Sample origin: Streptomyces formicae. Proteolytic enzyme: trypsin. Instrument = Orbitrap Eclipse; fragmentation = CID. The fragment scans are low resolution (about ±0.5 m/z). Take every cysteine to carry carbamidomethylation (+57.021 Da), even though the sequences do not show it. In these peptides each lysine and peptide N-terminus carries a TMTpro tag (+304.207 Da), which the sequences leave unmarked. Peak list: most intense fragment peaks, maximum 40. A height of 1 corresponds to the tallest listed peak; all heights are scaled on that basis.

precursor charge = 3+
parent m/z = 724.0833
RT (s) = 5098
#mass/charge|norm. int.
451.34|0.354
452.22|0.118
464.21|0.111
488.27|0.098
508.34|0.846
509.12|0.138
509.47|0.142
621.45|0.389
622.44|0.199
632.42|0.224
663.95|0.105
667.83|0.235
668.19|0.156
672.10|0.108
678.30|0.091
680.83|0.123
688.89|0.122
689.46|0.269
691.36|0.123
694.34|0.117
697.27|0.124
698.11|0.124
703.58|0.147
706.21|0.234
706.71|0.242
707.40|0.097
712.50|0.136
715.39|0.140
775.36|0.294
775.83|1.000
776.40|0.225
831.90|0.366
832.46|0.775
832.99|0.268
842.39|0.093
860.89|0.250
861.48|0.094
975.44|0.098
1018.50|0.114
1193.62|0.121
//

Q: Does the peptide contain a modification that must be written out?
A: No.

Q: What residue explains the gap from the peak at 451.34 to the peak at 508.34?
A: The peaks are 57.00 apart, matching glycine (G) with residue mass 57.02.

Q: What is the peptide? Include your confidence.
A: TVGENVAFAQEVIGK
Posterior probability: 0.99

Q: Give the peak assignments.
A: 451.34 y1, 508.34 y2, 621.45 y3, 691.36 b4, 975.44 b7, 488.27 b7^2+, 1193.62 b9, 775.83 b12^2+, 831.90 b13^2+, 860.89 b14^2+, 452.22 y1 isotope, 622.44 y3 isotope

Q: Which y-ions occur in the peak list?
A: y1, y2 and y3.

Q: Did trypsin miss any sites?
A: Zero.